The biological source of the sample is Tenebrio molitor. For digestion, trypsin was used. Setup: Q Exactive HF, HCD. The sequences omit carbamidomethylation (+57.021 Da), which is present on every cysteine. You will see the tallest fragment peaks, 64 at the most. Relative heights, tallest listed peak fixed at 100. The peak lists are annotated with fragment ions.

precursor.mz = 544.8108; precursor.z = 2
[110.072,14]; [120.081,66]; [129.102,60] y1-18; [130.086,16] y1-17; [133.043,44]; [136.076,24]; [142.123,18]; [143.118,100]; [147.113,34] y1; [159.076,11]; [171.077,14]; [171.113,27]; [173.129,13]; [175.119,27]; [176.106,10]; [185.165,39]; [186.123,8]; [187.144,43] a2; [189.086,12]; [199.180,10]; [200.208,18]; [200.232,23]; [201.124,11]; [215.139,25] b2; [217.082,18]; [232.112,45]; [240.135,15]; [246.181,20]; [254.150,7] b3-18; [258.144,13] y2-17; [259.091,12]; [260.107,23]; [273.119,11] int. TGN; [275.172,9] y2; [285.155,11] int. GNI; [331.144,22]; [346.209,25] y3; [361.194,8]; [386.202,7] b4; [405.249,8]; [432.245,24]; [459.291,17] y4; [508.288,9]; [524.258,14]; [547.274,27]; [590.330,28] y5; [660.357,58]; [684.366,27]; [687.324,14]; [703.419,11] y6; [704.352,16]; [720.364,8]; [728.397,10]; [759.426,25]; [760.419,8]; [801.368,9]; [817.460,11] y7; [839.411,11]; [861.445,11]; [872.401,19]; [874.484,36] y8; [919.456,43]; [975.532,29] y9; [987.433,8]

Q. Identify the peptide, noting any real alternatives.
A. ITGNIMLAQK, secure

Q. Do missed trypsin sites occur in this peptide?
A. The peptide contains none.

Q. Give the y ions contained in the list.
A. y1, y2, y3, y4, y5, y6, y7, y8 and y9.

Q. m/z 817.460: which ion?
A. At m/z 817.460 the ion is y7, which denotes the last 7 residues (NIMLAQK), charge 1+.

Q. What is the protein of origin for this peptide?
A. Peroxisomal multifunctional enzyme type 2 (GEV33_008911, A0A8J6H888), residues 645 to 654.